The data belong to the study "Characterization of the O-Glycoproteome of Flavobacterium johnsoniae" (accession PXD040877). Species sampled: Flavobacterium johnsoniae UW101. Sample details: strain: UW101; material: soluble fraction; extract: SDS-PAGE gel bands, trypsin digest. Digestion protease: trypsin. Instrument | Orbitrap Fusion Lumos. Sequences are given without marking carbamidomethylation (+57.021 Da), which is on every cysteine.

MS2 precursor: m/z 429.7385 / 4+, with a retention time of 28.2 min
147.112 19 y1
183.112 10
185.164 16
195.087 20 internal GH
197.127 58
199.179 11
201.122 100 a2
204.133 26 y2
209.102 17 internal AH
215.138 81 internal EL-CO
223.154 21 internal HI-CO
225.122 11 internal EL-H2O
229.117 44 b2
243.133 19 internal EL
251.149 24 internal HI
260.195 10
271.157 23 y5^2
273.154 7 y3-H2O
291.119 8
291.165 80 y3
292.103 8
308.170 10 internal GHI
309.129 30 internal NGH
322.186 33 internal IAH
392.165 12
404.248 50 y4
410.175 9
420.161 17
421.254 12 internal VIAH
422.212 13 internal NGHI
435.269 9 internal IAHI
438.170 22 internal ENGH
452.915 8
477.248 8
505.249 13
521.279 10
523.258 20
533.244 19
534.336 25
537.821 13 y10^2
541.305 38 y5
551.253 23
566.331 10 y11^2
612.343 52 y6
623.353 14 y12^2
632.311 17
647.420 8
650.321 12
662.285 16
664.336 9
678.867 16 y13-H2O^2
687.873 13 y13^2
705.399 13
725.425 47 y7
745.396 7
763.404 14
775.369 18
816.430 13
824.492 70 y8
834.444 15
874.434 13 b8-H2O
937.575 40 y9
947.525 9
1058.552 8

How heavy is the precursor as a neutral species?
1714.925 Da, found by subtracting 1.00728 from the m/z and multiplying the difference by 4.

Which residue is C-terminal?
The residue is lysine (K).

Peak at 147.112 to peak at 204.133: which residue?
The spacing comes out at 57.021. That corresponds to glycine (G), residue mass 57.021.

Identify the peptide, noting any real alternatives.
VELENGHIVIAHISGK
Probability: 99%

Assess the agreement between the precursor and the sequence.
The expected m/z is 429.7414, making the error -6.8 ppm.

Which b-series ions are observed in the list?
b2.

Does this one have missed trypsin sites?
Zero missed sites.